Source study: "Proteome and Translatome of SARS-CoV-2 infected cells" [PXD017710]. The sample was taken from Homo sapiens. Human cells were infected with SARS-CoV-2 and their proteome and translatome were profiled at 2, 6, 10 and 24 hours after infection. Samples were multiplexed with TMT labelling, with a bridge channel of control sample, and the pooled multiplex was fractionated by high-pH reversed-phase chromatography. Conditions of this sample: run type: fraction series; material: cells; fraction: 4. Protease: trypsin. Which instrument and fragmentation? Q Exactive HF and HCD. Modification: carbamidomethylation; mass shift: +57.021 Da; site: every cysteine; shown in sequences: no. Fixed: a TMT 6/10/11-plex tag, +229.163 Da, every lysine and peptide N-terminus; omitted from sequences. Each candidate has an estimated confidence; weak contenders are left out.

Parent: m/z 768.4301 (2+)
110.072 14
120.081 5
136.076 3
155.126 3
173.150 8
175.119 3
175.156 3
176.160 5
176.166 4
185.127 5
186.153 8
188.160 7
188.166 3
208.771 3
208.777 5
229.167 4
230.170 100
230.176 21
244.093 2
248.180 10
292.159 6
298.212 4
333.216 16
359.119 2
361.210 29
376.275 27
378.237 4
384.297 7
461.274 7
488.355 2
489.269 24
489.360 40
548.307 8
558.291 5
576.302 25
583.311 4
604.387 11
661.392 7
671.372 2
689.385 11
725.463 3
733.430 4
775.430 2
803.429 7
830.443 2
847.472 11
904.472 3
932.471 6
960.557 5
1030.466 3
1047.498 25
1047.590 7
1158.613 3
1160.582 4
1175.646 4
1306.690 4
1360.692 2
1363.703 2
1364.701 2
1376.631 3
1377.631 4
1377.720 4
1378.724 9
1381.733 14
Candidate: MQSINEDLK (confidence 0.99)
Calculated mass: 1534.8431 Da | Precursor mass error: +1.7 ppm | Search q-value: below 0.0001 | Source protein: Activating signal cointegrator 1 complex subunit 3 (ASCC3, Q8N3C0) | Protein positions: 63-71 | Precursor neutral mass: 1534.846 Da
Fragment ions: 230.17 is cleaved tag, 244.09 is internal-NE, 333.22 is a1, 359.12 is internal-NED, 361.21 is b1, 376.28 is y1, 461.27 is a2, 489.27 is b2, 489.36 is y2, 548.31 is a3, 558.29 is b3-H2O, 576.30 is b3, 604.39 is y3, 661.39 is a4, 671.37 is b4-H2O, 689.39 is b4, 733.43 is y4, 775.43 is a5, 803.43 is b5, 830.44 is y5-NH3, 847.47 is y5, 904.47 is a6, 932.47 is b6, 960.56 is y6, 1030.47 is b7-NH3, 1047.50 is b7, 1047.59 is y7, 1158.61 is y8-NH3, 1160.58 is b8, 1175.65 is y8